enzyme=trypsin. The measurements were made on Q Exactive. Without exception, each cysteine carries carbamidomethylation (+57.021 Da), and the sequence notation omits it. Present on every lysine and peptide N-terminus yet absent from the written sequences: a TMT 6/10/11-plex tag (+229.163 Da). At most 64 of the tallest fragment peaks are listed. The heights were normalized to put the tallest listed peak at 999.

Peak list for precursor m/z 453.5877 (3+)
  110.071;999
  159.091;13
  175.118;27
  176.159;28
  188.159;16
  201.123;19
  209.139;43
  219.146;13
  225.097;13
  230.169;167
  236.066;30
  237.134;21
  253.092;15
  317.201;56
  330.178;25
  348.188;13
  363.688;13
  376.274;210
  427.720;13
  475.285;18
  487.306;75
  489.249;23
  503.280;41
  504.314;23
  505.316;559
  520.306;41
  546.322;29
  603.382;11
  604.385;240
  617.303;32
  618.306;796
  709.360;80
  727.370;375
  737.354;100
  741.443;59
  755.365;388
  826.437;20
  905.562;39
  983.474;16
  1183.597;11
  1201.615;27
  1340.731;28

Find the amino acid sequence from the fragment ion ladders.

Precursor m/z = 453.5877, charge = 3+, neutral mass = 1357.741 Da.

y series, read from the C-terminus, beginning at water plus a proton (19.018):
y1 376.274: +357.256 = K(+229.16)
y2 505.316: +129.042 = E
y3 604.385: +99.069 = V
y4 741.443: +137.058 = H
From the final y ion to the whole peptide (MH+): 617.31 = residues not identified by this step

Reading the b ions from the N-terminus, with a proton (1.007) as the start:
b1 317.201: +316.194 = S with the terminal +229.16
b2 503.280: +186.079 = W
b3 618.306: +115.026 = D
b4 755.365: +137.059 = H
b6 983.474: +228.109 = a mass that would fit D + L/I, or E + V, or M + P
Subtracting water and the last b ion from MH+: 357.26 = K(+229.16)

The spectrum matches SWDHVEK, whose calculated mass is 1357.740 Da.

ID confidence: near certain
Labelled peaks:
110.071,imm. H
159.091,imm. W
209.139,int HV-28
225.097,int DH-28
230.169,whole tag
237.134,int HV
253.092,int DH
317.201,b1
348.188,y6^3
376.274,y1
427.720,b5^2
475.285,a2
487.306,y2-18
503.280,b2
505.316,y2
604.385,y3
618.306,b3
727.370,a4
737.354,b4-18
741.443,y4
755.365,b4
983.474,b6